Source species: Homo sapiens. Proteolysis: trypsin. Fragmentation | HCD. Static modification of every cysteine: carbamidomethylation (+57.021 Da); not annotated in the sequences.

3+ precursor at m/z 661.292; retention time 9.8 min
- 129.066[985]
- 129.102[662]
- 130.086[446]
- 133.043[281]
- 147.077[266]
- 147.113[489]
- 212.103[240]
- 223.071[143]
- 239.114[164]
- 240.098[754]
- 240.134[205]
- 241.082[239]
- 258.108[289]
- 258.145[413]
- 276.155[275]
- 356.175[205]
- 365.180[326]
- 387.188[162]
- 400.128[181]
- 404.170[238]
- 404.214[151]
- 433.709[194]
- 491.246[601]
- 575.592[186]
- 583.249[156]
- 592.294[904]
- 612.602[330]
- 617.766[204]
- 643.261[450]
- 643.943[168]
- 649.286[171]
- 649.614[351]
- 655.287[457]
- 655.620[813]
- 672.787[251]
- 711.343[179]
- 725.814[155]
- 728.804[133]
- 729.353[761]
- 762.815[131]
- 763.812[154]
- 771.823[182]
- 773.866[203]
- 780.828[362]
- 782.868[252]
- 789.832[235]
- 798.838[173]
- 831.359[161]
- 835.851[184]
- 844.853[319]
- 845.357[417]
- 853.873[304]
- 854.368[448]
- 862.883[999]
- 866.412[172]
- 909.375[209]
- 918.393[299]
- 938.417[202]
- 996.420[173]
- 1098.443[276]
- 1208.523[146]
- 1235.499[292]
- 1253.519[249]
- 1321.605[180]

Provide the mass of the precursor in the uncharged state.
That works out to 1980.854 Da: (m/z − 1.00728) × 3.

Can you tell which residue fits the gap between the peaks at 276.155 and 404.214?
The gap comes to 128.059. The residue that fits is glutamine (Q), residue mass 128.059.

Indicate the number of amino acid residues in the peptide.
The peptide is 16 residues long.

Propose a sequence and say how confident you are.
EQCSRPPTCHHTSQEK [firm]

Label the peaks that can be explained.
129.102 y1-H2O, 130.086 y1-NH3, 133.043 imm C(cam), 147.113 y1, 239.114 int HT, 240.098 b2-H2O, 241.082 b2-NH3, 258.108 b2, 258.145 y2-H2O, 276.155 y2, 356.175 y6-H2O²⁺, 365.180 y6²⁺, 387.188 y3-NH3, 400.128 b3-H2O, 404.170 int CSR, 404.214 y3, 433.709 y7²⁺, 491.246 y4, 575.592 y14³⁺, 592.294 y5, 643.261 b5-H2O, 655.287 precursor-H2O³⁺, 655.620 precursor-NH3³⁺, 711.343 y6-H2O, 729.353 y6, 773.866 y13-H2O²⁺, 780.828 b13-H2O²⁺, 782.868 y13²⁺, 789.832 b13²⁺, 844.853 b14-H2O²⁺, 845.357 b14-H2O²⁺ 13C, 854.368 y14-NH3²⁺, 862.883 y14²⁺, 866.412 y7, 909.375 b15-H2O²⁺, 938.417 b8-H2O, 1098.443 b9-H2O, 1235.499 b10-H2O, 1253.519 b10, 1321.605 y11